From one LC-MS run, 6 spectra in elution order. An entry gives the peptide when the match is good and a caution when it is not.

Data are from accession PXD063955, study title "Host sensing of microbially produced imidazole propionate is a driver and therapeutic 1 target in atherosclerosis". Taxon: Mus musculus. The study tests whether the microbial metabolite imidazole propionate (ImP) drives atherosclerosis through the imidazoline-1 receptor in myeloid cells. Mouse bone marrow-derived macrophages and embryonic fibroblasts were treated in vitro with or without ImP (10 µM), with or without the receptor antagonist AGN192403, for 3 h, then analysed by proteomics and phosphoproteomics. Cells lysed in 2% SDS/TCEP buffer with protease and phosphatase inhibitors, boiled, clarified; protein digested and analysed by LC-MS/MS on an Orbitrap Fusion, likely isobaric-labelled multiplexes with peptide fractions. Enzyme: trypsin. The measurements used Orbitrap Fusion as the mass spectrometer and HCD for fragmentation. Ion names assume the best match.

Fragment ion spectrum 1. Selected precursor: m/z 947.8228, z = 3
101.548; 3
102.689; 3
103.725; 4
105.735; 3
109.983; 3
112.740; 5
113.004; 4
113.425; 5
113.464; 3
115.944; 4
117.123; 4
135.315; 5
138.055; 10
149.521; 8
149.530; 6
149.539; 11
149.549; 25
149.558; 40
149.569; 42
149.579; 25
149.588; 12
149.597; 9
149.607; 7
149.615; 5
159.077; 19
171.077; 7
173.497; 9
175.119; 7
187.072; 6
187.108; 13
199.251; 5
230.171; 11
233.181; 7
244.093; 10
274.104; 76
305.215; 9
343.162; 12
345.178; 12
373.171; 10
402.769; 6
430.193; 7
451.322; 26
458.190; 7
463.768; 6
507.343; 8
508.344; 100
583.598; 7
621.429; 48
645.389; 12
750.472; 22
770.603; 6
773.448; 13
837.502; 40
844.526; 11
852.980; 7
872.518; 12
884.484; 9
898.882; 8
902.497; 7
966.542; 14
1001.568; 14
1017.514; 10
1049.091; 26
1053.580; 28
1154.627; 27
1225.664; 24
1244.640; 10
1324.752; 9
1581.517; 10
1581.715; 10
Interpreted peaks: y1 +K(tmtpro) at 451.32; y2 +G at 508.34; y3 +L at 621.43; y4 +E at 750.47; y5 +S at 837.50; y6 +E at 966.54; y7 +S at 1053.58; y8 +T at 1154.63; y9 +A at 1225.66; y14++ at 1049.09; b2 +SA at 159.08; b3 +D at 274.10; b4 +V at 373.17; b5 +G at 430.19; a4 at 345.18; internal AD at 187.07; internal DQ at 244.09; internal DQV at 343.16; internal PK(tmtpro)D at 645.39; internal PK(tmtpro)DQ at 773.45; internal PK(tmtpro)DQV at 872.52; intact tag at 305.22
Candidate: SADVGGEEPK(tmtpro)DQVATSESELGK(tmtpro)
Chance of being right: 99%
Theoretical neutral mass: 2840.4537 Da | Mass error: -2.5 ppm | Share of listed intensity explained: 55% | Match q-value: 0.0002 | Organism: Mus musculus | Observed mass: 2840.447 Da

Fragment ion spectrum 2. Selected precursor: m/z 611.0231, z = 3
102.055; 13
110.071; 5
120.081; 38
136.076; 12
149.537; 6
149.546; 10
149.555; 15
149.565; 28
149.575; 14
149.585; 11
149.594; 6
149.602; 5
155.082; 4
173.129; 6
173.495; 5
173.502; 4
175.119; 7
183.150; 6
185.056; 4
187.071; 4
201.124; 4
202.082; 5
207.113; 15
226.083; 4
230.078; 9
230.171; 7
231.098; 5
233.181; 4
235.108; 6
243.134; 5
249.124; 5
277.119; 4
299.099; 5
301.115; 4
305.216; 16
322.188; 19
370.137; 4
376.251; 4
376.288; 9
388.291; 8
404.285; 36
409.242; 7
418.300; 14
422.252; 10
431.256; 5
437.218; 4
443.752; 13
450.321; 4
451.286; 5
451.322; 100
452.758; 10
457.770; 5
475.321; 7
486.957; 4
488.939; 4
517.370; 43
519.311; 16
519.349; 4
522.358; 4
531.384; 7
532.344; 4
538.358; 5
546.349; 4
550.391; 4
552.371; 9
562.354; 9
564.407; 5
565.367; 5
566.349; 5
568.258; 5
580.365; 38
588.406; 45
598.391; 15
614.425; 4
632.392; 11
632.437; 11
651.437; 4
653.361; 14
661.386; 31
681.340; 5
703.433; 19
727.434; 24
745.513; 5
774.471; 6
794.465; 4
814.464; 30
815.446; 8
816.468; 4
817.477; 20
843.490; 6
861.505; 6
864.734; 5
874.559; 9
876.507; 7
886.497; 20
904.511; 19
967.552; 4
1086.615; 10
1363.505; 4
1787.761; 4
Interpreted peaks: y1 +K(tmtpro) at 451.32; y2 +E at 580.37; y3 +F at 727.43; y4 +S at 814.46; b1 +(tmtpro)-V at 404.29; b2 +L at 517.37; b3 +A at 588.41; b4 +N(deam) at 703.43; b5 +N at 817.48; b6 +S at 904.51; y2-H2O at 562.35; b6-H2O at 886.50; b8-H2O at 1086.62; a1 at 376.29; internal SL-CO at 173.13; internal AN(deam) at 187.07; internal SL at 201.12; internal NS at 202.08; internal SF-CO at 207.11; internal N(deam)N at 230.08; internal SF at 235.11; internal FE-CO at 249.12; internal FE at 277.12; internal AN(deam)N at 301.12; immonium E at 102.06; immonium F at 120.08; intact tag at 305.22
Candidate: (tmtpro)-VLAN(deam)NSLSFEK(tmtpro)
Chance of being right: 98%
Theoretical neutral mass: 1830.0384 Da | Mass error: +4.9 ppm | Share of listed intensity explained: 50% | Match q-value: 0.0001 | Organism: Mus musculus | Observed mass: 1830.047 Da

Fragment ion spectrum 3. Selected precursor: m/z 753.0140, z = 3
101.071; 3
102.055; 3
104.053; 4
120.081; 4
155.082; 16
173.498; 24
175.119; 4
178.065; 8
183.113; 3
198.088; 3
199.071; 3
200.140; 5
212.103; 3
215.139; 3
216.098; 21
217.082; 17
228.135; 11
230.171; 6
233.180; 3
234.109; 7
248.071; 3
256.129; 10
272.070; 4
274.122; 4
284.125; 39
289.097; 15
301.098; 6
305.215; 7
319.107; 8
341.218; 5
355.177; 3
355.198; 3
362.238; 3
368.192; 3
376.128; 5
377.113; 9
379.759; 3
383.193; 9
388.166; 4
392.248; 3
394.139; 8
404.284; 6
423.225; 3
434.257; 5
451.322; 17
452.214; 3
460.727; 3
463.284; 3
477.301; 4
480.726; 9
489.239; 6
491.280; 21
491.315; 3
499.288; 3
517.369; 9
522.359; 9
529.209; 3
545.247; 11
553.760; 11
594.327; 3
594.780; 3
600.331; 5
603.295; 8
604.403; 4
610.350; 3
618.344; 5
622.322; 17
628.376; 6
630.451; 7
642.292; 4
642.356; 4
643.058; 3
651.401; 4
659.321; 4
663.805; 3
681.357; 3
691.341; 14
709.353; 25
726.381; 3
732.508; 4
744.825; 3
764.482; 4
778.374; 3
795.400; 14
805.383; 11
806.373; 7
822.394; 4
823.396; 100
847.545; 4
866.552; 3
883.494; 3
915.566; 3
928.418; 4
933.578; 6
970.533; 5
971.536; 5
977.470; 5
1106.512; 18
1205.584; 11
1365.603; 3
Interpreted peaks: y2 +QS at 234.11; y3 +C(cam) at 394.14; y7 at 805.38; b1 +(tmtpro)-G at 362.24; b2 +E at 491.28; b3 +M at 622.32; b4 +S at 709.35; b5 +N at 823.40; b7 +PG at 977.47; b8 +E at 1106.51; b9 +V at 1205.58; b10 +C(cam) at 1365.60; y2-H2O at 216.10; y2-NH3 at 217.08; y3-H2O at 376.13; y3-NH3 at 377.11; b4-H2O at 691.34; b5-NH3 at 806.37; a2 at 463.28; a3 at 594.33; a4 at 681.36; a5 at 795.40; internal PGE at 284.13; internal C(cam)SA-H2O at 301.10; internal C(cam)SA at 319.11; internal LNL at 341.22; internal PGEV at 383.19; internal NLC(cam) at 388.17; immonium Q at 101.07; immonium E at 102.06; immonium M at 104.05; intact tag at 305.22
Candidate: (tmtpro)-GEMSNPGEVC(cam)SALNLC(cam)QS
Chance of being right: 99%
Theoretical neutral mass: 2256.0145 Da | Mass error: +2.5 ppm | Share of listed intensity explained: 53% | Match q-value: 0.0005 | Organism: Mus musculus | Observed mass: 2256.020 Da | Peptide ends: one end was not made by the enzyme

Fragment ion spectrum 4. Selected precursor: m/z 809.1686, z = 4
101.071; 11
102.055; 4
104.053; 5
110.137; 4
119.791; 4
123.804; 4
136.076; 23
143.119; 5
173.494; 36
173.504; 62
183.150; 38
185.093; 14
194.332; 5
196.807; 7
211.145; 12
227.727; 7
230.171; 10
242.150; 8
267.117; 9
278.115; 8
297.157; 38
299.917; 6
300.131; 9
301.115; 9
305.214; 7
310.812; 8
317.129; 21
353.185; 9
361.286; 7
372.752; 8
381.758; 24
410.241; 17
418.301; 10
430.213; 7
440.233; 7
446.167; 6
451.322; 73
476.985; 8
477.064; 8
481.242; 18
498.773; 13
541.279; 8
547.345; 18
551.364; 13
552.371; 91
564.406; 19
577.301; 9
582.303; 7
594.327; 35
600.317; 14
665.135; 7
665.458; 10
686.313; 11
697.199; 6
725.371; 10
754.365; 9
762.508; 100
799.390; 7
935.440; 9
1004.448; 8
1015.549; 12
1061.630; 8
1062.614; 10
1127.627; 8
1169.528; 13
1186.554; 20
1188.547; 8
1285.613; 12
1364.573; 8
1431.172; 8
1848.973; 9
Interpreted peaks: y1 +K(tmtpro) at 451.32; y2 +T at 552.37; y3 +I at 665.46; y4 +P at 762.51; y4++ at 381.76; y7 +NGQ at 1061.63; b3 +MGQ at 317.13; b4 +L at 430.21; b6 +GL at 600.32; b12 at 1186.55; b13 +V at 1285.61; y4-H2O++ at 372.75; y16-H2O++ at 1015.55; b6-H2O at 582.30; b8-NH3 at 754.37; b12-NH3 at 1169.53; internal PI-CO at 183.15; internal PS at 185.09; internal PI at 211.15; internal QL at 242.15; internal YN at 278.12; internal PAQ at 297.16; internal GNQ at 300.13; internal PSPA at 353.19; internal PAQI at 410.24; internal PSPAQ at 481.24; internal PAQIM at 541.28; internal PSPAQI at 594.33; immonium Q at 101.07; immonium M at 104.05; immonium Y at 136.08; intact tag at 305.21
Candidate: MGQLGLGNQTDAVPSPAQIMYNGQPITK(tmtpro)
Chance of being right: 90%
Theoretical neutral mass: 3232.6545 Da | Mass error: -2.8 ppm | Share of listed intensity explained: 63% | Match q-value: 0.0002 | Organism: Mus musculus | Observed mass: 3232.645 Da

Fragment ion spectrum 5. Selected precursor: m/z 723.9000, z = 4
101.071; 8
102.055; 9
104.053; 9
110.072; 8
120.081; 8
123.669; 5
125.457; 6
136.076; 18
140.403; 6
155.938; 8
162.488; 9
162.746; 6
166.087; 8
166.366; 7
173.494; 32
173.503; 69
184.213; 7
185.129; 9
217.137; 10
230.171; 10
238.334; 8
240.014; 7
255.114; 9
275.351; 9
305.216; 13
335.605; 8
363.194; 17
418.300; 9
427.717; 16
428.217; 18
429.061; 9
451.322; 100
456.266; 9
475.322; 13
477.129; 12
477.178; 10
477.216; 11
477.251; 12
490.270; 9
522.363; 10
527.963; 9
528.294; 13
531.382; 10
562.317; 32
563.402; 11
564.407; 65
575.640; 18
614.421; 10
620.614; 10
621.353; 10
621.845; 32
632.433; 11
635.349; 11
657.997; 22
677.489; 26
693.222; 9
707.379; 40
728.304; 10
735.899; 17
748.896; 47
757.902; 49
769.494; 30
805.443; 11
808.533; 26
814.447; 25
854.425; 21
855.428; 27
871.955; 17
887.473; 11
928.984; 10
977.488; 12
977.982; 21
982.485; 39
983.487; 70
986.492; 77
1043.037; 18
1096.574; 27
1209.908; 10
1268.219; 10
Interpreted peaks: y1 +K(tmtpro) at 451.32; y2 +I at 564.41; y3 +L at 677.49; y4 +M at 808.53; b1 +(tmtpro)-I at 418.30; b2 +I at 531.38; b3 +T at 632.43; b4 +H at 769.49; b8++ at 621.85; b10++ +GN at 707.38; b11++ +T at 757.90; b12++ +L at 814.45; b13++ +D at 871.96; b14++ +N at 928.98; b15++ +D at 986.49; b16++ +I at 1043.04; b3-H2O at 614.42; b11-H2O++ at 748.90; b12-H2O++ at 805.44; b15-H2O++ at 977.49; b15-NH3++ at 977.98; immonium M at 104.05; immonium H at 110.07; immonium F at 120.08; intact tag at 305.22
Candidate: (tmtpro)-IITHPNFN(deam)GNTLDNDIMLIK(tmtpro)
Chance of being right: 75%
Next best: (tmtpro)-IITHPN(deam)FNGNTLDNDIMLIK(tmtpro) - 15%; (tmtpro)-IITHPNFNGN(deam)TLDNDIMLIK(tmtpro) - 5%
Organism: Sus scrofa | Observed mass: 2891.571 Da

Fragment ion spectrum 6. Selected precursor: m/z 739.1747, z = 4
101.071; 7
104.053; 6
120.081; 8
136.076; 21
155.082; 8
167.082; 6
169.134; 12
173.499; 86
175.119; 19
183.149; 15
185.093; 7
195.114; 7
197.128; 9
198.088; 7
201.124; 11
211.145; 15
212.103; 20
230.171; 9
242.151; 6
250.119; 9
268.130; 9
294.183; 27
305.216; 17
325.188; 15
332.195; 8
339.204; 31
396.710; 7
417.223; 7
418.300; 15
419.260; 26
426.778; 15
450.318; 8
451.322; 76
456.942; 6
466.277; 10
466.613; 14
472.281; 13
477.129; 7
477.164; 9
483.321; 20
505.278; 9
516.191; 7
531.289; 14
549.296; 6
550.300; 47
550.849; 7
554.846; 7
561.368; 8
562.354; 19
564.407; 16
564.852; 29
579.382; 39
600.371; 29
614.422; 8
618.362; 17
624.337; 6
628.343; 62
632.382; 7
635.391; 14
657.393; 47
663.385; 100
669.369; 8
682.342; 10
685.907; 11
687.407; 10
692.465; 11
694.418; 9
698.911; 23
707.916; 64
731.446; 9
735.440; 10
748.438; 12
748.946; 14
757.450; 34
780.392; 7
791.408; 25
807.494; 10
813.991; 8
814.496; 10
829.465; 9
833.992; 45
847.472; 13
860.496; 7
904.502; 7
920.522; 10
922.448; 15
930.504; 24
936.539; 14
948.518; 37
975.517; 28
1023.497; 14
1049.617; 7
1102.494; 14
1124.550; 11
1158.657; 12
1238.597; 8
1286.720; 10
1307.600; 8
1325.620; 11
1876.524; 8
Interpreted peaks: y1 +K(tmtpro) at 451.32; y2 +Q at 579.38; y3 +I at 692.47; y4 +D at 807.49; y5 +E at 936.54; y6 +L at 1049.62; y9++ +PNL at 687.41; y12++ +PPV at 833.99; b1 +(tmtpro)-N at 419.26; b2 +M at 550.30; b3 +L at 663.39; b5 +PS at 847.47; b6 +T at 948.52; b8 +PL at 1158.66; b9 +Q at 1286.72; y2-H2O at 561.37; y2-NH3 at 562.35; b5-H2O at 829.47; b6-H2O at 930.50; a3 at 635.39; a6 at 920.52; internal PPV at 294.18; internal PNL at 325.19; internal PLQ at 339.20; internal PPVPN at 505.28; internal PPVPNL at 618.36; internal PSTPLQ at 624.34; internal PLQPPV at 632.38; internal PNLLED at 682.34; immonium Q at 101.07; immonium M at 104.05; intact tag at 305.22
Candidate: (tmtpro)-NMLPSTPLQPPVPNLLEDIQK(tmtpro) as its M+1 isotope
Chance of being right: 99%
Theoretical neutral mass: 2951.6651 Da | Share of listed intensity explained: 40% | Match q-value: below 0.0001 | Organism: Mus musculus | Observed mass: 2952.670 Da (M+1 peak)